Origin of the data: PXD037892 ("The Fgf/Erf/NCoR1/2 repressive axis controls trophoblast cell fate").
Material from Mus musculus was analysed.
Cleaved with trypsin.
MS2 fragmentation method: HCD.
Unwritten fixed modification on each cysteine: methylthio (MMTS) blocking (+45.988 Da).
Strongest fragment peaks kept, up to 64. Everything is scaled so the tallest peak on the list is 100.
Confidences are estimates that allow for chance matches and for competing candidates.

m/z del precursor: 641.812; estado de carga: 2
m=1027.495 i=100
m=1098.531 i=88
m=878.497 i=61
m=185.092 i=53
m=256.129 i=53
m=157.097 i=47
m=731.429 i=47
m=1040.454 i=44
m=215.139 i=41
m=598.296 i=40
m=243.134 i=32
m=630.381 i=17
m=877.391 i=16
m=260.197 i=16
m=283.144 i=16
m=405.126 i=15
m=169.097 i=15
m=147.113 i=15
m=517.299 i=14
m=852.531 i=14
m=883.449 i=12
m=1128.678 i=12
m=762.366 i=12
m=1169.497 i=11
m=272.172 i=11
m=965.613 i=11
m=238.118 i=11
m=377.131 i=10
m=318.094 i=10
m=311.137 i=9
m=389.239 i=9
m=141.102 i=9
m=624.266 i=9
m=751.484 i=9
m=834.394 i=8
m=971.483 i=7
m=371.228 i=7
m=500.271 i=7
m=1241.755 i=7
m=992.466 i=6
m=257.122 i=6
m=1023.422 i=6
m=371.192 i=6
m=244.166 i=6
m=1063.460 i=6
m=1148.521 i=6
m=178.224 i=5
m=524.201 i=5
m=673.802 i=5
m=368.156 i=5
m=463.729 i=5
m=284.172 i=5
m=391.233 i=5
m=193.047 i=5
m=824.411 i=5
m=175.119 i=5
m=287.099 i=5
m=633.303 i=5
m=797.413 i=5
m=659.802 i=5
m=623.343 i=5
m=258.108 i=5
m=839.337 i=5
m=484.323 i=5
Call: SPACFTLQELK - firm
Modified residues: only the fixed ones | Chemical formula: C56H91N13O17S2 | Theoretical neutral mass: 1281.6097 Da | Matched intensity: 67% | Cleavages seen: 10 of 10 | Protein: Ran GTPase-activating protein 1 (Rangap1, P46061) | Position in protein: 138-148 | Taxon: Mus musculus | Residues the ladder does not order: none
Assigned peaks:
147.113: y1
260.197: y2
389.239: y3
517.299: y4
630.381: y5
731.429: y6
878.497: y7
1027.495: y8
1098.531: y9
598.296: y10^2+
185.092: b2
256.129: b3
405.126: b4
1023.422: b9
371.228: y3-18
500.271: y4-17
238.118: b3-18
157.097: a2
377.131: a4
633.303: prec-17^2+
141.102: PA-28 internal
169.097: PA internal
215.139: TL internal
258.108: QE internal
318.094: PAC internal
371.192: LQE internal
Likely interfering peptide: IEANAGQLYLTGVVVLHK [z=3] - b2 243.134, y2 284.172, y7 751.484, b8 797.413, y8 852.531, y9 965.613, y10 1128.678, y11 1241.755